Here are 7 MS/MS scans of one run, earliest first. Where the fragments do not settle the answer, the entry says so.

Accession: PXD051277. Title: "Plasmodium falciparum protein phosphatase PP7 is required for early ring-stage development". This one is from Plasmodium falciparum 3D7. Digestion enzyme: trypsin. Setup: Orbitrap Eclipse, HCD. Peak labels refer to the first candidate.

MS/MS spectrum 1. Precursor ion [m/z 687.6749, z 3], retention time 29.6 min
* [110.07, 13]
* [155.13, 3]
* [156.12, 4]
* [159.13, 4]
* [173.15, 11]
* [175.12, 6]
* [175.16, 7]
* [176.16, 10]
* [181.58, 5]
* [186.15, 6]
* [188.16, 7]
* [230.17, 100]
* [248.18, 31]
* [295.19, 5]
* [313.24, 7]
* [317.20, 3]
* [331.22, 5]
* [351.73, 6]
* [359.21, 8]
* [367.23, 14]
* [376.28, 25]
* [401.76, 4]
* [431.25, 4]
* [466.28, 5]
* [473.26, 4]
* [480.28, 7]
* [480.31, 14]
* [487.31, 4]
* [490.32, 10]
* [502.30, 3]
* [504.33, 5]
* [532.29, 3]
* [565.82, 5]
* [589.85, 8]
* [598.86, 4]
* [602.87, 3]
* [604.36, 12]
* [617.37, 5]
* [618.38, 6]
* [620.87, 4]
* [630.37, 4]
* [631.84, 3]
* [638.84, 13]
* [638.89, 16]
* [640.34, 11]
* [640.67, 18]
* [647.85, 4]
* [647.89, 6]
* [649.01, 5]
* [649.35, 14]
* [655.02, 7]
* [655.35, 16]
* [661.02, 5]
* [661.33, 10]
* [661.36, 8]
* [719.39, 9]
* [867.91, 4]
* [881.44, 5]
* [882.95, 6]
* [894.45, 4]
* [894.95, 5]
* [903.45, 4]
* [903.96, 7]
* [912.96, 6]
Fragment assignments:
376.28 y1 +K[TMT6plex]
490.32 y2 +N
604.36 y3 +N
719.39 y4 +D
359.21 b1 +[TMT6plex]-E
473.26 b2 +N
480.28 b4²⁺ +K[TMT6plex]E
331.22 a1
655.02 parent-H3PO4³⁺
230.17 whole tag
655.35 parent-H3PO4³⁺ 13C
Suggested sequence: [TMT6plex]-ENK[TMT6plex]ETS[Phospho]DDNNK[TMT6plex]
P(correct): 0.75
Alternative assignments: [TMT6plex]-ENK[TMT6plex]ET[Phospho]SDDNNK[TMT6plex] (confidence 0.20)
The fragments leave the site open.
Protein match: Uncharacterized protein (PF3D7_0730800.1, Q8IBF3) | Taxon: Plasmodium falciparum

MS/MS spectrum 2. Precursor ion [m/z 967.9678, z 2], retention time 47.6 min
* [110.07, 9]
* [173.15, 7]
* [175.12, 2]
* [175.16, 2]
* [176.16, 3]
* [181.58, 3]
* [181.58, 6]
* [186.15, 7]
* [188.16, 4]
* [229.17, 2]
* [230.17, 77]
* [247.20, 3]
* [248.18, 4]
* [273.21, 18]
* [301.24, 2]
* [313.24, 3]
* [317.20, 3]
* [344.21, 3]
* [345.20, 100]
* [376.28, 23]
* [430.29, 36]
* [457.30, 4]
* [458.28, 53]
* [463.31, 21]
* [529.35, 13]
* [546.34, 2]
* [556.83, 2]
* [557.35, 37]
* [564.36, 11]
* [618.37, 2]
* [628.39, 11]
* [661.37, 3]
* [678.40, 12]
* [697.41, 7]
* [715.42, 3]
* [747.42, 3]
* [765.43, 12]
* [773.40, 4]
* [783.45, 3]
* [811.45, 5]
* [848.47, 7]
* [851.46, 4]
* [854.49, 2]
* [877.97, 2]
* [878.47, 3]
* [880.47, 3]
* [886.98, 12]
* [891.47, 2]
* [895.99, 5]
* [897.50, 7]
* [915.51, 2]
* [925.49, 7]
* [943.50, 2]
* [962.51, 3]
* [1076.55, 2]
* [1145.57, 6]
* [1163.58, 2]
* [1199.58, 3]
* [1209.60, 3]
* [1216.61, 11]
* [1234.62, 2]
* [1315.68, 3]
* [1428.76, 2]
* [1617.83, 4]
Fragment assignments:
376.28 y1 +K[TMT6plex]
463.31 y2 +S
564.36 y3 +T
678.40 y4 +N
765.43 y5 +S
345.20 b1 +[TMT6plex]-D
458.28 b2 +I
557.35 b3 +V
628.39 b4 +A
546.34 y3-H2O
661.37 y4-NH3
747.42 y5-H2O
848.47 y6-CH4SO
962.51 y7-CH4SO
1076.55 y8-CH4SO
697.41 b5-H3PO4
811.45 b6-H3PO4
925.49 b7-H3PO4
317.20 a1
430.29 a2
529.35 a3
230.17 whole tag
Suggested sequence: [TMT6plex]-DIVAS[Phospho]NNM[Oxidation]SNTSK[TMT6plex]
P(correct): 0.55
Alternative assignments: [TMT6plex]-DIVASNNM[Oxidation]S[Phospho]NTSK[TMT6plex] (confidence 0.45)
The fragments leave the site open.
Protein match: Polyadenylate-binding protein-interacting protein 1, putative (PF3D7_1107300, Q8IIS9) | Taxon: Plasmodium falciparum

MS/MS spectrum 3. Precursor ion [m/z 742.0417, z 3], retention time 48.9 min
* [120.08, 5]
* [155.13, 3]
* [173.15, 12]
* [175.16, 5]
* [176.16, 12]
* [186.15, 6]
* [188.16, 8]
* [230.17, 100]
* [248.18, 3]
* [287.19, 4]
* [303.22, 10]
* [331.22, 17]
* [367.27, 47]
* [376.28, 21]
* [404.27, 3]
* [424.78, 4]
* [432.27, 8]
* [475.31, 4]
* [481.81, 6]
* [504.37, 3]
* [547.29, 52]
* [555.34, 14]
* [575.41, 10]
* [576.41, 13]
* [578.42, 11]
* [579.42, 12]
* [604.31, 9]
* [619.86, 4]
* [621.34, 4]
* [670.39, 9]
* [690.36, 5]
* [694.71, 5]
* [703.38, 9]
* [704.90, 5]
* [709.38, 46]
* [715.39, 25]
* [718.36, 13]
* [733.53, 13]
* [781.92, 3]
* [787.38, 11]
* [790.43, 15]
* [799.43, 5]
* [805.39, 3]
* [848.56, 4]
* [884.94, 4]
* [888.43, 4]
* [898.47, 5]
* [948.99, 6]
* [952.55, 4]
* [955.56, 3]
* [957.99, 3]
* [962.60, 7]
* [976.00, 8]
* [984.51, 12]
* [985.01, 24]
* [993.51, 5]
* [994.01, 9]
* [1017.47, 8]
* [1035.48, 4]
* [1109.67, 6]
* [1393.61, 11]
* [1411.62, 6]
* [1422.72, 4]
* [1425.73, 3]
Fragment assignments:
376.28 y1 +K[TMT6plex]
733.53 y2 +K[TMT6plex]
367.27 y2²⁺
848.56 y3 +D
424.78 y3²⁺
962.60 y4 +N
481.81 y4²⁺
1109.67 y5 +F
555.34 y5²⁺
619.86 y6²⁺ +E
670.39 y7²⁺ +T
331.22 b1 +[TMT6plex]-T
432.27 b2 +T
547.29 b3 +D
604.31 b4 +G
718.36 b5 +N
704.90 y8-H3PO4²⁺
790.43 y10-H3PO4²⁺
898.47 y12-H3PO4²⁺
787.38 b6-H3PO4
888.43 b7-H3PO4
1017.47 b8-H3PO4
1393.61 b11-H3PO4
303.22 a1
404.27 a2
690.36 a5
709.38 parent-H3PO4³⁺
120.08 Imm-F
230.17 whole tag
Suggested sequence: [TMT6plex]-TTDGNS[Phospho]TEFNDK[TMT6plex]K[TMT6plex]
P(correct): 0.55
Alternative assignments: [TMT6plex]-TTDGNST[Phospho]EFNDK[TMT6plex]K[TMT6plex] (confidence 0.40)
The fragments leave the site open.
Protein match: Uncharacterized protein MAL13P1.336 (MAL13P1.336, Q8ID39) | Taxon: Plasmodium falciparum

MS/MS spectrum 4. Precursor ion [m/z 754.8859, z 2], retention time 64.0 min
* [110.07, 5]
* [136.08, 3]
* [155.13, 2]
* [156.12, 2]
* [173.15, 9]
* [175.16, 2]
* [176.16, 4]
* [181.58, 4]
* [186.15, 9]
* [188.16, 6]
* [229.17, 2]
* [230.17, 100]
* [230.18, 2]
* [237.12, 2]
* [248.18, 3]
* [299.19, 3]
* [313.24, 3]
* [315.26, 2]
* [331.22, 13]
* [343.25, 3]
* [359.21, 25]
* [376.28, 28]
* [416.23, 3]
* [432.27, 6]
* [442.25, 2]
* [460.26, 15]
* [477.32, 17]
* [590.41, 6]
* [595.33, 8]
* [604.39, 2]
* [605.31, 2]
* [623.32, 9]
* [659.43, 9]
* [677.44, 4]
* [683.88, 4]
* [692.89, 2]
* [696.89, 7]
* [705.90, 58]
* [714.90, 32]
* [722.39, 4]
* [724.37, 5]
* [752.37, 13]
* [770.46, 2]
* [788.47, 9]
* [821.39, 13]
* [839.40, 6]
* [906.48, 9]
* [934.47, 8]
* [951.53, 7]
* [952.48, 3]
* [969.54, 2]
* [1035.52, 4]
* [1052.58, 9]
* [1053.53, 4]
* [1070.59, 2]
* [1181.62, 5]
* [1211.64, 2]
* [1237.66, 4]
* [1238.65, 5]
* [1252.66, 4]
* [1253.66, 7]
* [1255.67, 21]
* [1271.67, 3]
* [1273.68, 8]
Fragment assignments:
376.28 y1 +K[TMT6plex]
477.32 y2 +T
590.41 y3 +I
359.21 b1 +[TMT6plex]-E
460.26 b2 +T
623.32 b3 +Y
752.37 b4 +E
659.43 y4-H3PO4
788.47 y5-H3PO4
951.53 y6-H3PO4
1052.58 y7-H3PO4
442.25 b2-H2O
605.31 b3-H2O
821.39 b5-H3PO4
934.47 b6-H3PO4
1035.52 b7-H3PO4
331.22 a1
432.27 a2
595.33 a3
724.37 a4
705.90 parent-H3PO4²⁺
136.08 Imm-Y
230.17 whole tag
Suggested sequence: [TMT6plex]-ETYES[Phospho]ITK[TMT6plex]
P(correct): 0.98
PTMs: a TMT 6/10/11-plex tag on the N-terminus, phosphorylation on S5 and a TMT 6/10/11-plex tag on K8 | Mass error: -0.3 ppm | Protein match: Uncharacterized protein (PF3D7_1338700, A0A5K1K8M0) | Taxon: Plasmodium falciparum

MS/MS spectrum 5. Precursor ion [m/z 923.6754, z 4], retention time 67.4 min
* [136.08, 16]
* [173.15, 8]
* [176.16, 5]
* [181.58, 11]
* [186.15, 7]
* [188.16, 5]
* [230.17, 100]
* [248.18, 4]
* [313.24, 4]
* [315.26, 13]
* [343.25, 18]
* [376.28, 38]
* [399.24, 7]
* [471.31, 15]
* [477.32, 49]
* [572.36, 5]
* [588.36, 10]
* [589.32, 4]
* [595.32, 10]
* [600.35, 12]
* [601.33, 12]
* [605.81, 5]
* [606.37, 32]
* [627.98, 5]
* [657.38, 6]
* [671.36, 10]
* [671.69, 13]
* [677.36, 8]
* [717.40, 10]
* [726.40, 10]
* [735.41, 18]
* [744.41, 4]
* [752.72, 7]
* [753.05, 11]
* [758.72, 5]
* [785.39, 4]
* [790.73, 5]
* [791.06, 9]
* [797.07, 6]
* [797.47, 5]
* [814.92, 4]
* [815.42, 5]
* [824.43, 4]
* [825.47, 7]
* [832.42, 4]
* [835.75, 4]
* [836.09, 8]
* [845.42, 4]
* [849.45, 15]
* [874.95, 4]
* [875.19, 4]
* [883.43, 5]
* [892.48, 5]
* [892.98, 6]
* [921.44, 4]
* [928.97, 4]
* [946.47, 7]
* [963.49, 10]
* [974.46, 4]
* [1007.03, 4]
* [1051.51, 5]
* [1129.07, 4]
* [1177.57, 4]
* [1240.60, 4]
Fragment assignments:
376.28 y1 +K[TMT6plex]
477.32 y2 +T
606.37 y3 +E
735.41 y4 +E
849.45 y5 +N
963.49 y6 +N
1240.60 y8 +NY
343.25 b1 +[TMT6plex]-L
471.31 b2 +Q
600.35 b3 +E
657.38 b4 +G
744.41 b5 +S
588.36 y3-H2O
717.40 y4-H2O
832.42 y5-NH3
946.47 y6-NH3
726.40 b5-H2O
825.47 b6-H2O
315.26 a1
572.36 a3
136.08 Imm-Y
230.17 whole tag
Suggested sequence: [TMT6plex]-LQEGSVC[Carbamidomethyl]RS[Phospho]T[Phospho]K[TMT6plex]DIDEDNYNNEETK[TMT6plex]
P(correct): 0.50
Alternative assignments: [TMT6plex]-LQEGS[Phospho]VC[Carbamidomethyl]RS[Phospho]TK[TMT6plex]DIDEDNYNNEETK[TMT6plex] (confidence 0.25); [TMT6plex]-LQEGS[Phospho]VC[Carbamidomethyl]RST[Phospho]K[TMT6plex]DIDEDNYNNEETK[TMT6plex] (confidence 0.15)
The fragments leave the site open.
Protein match: RNA-binding protein, putative (PF3D7_1004400, Q8IJZ3) | Taxon: Plasmodium falciparum

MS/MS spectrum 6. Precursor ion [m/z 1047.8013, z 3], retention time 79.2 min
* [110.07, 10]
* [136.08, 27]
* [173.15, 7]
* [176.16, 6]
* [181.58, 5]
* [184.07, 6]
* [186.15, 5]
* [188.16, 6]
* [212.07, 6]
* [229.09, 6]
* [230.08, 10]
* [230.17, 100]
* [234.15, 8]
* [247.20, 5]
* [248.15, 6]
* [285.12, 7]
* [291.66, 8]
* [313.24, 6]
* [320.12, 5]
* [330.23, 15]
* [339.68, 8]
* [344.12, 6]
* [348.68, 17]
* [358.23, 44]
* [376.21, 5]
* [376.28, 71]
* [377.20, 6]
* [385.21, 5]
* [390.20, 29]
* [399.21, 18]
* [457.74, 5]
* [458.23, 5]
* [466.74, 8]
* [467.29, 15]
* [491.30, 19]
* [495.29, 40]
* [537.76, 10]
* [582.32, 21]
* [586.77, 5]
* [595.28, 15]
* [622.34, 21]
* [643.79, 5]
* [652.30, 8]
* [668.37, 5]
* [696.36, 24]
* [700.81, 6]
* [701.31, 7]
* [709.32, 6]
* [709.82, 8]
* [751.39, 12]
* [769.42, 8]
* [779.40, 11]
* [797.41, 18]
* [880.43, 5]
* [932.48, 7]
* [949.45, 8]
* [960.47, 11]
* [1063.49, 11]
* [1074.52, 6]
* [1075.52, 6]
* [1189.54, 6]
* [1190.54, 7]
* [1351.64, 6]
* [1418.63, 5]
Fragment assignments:
376.28 y1 +K[TMT6plex]
491.30 y2 +D
622.34 y3 +M
751.39 y4 +E
880.43 y5 +E
358.23 b1 +[TMT6plex]-Q
495.29 b2 +H
248.15 b2²⁺
582.32 b3 +S
291.66 b3²⁺
696.36 b4 +N
348.68 b4²⁺
797.41 b5 +T
399.21 b5²⁺
960.47 b6 +Y
1074.52 b7 +N
537.76 b7²⁺
1189.54 b8 +D
595.28 b8²⁺
652.30 b9²⁺ +N
709.32 b10²⁺ +N
949.45 y6-H3PO4
1063.49 y7-H3PO4
339.68 b4-H2O²⁺
779.40 b5-H2O
390.20 b5-H2O²⁺
586.77 b8-NH3²⁺
643.79 b9-NH3²⁺
700.81 b10-NH3²⁺
330.23 a1
467.29 a2
668.37 a4
769.42 a5
932.48 a6
229.09 int(NN)
230.08 int(ND)
344.12 int(NDN)
110.07 Imm-H
136.08 Imm-Y
230.17 whole tag
701.31 b10-NH3²⁺ 13C
709.82 b10²⁺ 13C
1075.52 b7 13C
1190.54 b8 13C
Suggested sequence: [TMT6plex]-QHSNTYNDNNIYSSLNS[Phospho]EEMDK[TMT6plex]
P(correct): 0.90
PTMs: a TMT 6/10/11-plex tag on the N-terminus, phosphorylation on S17 and a TMT 6/10/11-plex tag on K22 | Mass error: +0.7 ppm | Protein match: Uncharacterized protein (PF3D7_1313800, C0H5B3) | Taxon: Plasmodium falciparum

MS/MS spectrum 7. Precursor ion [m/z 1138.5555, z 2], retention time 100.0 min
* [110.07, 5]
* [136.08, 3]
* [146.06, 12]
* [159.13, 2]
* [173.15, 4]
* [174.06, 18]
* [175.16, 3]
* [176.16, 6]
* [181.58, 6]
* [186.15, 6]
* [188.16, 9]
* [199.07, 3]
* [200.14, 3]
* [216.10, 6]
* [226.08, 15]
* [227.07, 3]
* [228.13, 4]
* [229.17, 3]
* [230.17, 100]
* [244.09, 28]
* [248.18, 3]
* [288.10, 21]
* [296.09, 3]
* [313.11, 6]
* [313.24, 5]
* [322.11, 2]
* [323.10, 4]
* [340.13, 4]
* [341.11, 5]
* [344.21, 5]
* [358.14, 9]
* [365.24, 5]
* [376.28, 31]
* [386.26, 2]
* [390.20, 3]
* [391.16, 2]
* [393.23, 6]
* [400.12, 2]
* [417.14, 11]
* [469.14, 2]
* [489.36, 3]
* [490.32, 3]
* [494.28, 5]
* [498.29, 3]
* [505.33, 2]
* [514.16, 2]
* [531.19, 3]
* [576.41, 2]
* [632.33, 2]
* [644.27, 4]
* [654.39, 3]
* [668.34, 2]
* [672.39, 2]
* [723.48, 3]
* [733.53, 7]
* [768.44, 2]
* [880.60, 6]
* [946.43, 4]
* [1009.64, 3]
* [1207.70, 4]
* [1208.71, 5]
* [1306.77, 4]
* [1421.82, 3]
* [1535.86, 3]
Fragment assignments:
376.28 y1 +K[TMT6plex]
733.53 y2 +K[TMT6plex]
880.60 y3 +F
1009.64 y4 +E
174.06 b1 +[Acetyl]-M
288.10 b2 +N
417.14 b3 +E
531.19 b4 +N
644.27 b5 +L
1207.70 y6-H3PO4
1306.77 y7-H3PO4
400.12 b3-NH3
514.16 b4-NH3
146.06 a1
340.13 int(NEN-H2O)
358.14 int(NEN)
230.17 whole tag
1208.71 y6-H3PO4 13C
Suggested sequence: [Acetyl]-MNENLNNVS[Phospho]EEFK[TMT6plex]K[TMT6plex]
P(correct): 0.99
PTMs: acetylation on the N-terminus, phosphorylation on S9, a TMT 6/10/11-plex tag on K13 and a TMT 6/10/11-plex tag on K14 | Mass error: +0.1 ppm | Protein match: Uncharacterized protein (PF3D7_1461100, Q8IKM1) | Taxon: Plasmodium falciparum